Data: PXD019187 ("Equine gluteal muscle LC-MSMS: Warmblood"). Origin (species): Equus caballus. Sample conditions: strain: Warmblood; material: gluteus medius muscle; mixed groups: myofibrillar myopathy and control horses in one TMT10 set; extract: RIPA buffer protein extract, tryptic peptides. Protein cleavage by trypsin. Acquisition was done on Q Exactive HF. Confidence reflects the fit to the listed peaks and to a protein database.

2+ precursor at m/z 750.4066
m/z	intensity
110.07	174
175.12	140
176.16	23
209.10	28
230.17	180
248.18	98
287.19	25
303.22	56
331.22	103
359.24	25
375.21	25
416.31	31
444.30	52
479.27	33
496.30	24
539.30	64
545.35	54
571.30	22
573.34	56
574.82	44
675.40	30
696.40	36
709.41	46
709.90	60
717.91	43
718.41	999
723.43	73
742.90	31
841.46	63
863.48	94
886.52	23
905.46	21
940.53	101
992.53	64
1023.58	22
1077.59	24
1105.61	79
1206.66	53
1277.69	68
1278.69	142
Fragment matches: y1 (175.12), y3 (359.24), y4 (496.30), y7 (723.43), b1 (331.22), b2 (444.30), b3 (573.34), b7 (905.46), b9++ (571.30), y4-NH3 (479.27), y9-CH4SO (863.48), y10-CH4SO (992.53), y11-CH4SO (1105.61), b7-CH4SO (841.46), b8-CH4SO (940.53), b9-CH4SO (1077.59), a1 (303.22), a2 (416.31), a3 (545.35), precursor-CH4SO++ (718.41), immonium H (110.07), intact tag (230.17)
ID: (tmt)-TLEGM(ox)GAVHALR (prob. 99%)
Modified residues: a TMT 6/10/11-plex tag on the N-terminus and oxidation on M5; Calculated mass: 1498.8129 Da; Precursor error: -9.5 ppm; Explained intensity: 74%; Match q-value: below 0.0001